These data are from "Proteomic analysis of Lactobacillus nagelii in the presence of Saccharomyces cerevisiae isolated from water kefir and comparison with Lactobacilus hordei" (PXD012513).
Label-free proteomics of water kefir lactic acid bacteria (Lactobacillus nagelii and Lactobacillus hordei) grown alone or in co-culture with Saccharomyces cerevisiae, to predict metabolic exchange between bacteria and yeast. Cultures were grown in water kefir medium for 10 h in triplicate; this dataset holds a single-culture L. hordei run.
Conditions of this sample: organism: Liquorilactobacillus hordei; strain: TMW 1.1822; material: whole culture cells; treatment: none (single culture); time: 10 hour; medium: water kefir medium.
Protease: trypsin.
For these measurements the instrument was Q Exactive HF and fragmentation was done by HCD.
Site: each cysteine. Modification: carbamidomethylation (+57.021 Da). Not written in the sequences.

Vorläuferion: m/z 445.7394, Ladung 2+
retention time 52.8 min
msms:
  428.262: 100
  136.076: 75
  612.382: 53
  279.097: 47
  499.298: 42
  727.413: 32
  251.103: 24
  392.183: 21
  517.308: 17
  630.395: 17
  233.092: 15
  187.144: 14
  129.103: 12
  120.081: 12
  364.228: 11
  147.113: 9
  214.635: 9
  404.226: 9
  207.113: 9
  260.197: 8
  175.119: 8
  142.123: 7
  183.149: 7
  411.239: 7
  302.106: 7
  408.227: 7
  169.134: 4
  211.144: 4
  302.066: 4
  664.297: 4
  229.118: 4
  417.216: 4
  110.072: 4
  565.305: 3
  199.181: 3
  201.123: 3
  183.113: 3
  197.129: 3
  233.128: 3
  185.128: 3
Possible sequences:
#1 YDLAPVGR	99%
Elemental formula: C40H63N11O12
Precursor mass error: -1.7 ppm
Intensity explained: 69%
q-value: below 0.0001
Measured neutral mass: 889.464 Da
Matched peaks:
136.076  Y immonium
169.134  internal-PV-28
175.119  y1
185.128  internal-LA
197.129  internal-PV
201.123  internal-DL-28
214.635  y4(2+)
229.118  internal-DL
251.103  a2
279.097  b2
392.183  b3
411.239  y4-17
428.262  y4
499.298  y5
612.382  y6
727.413  y7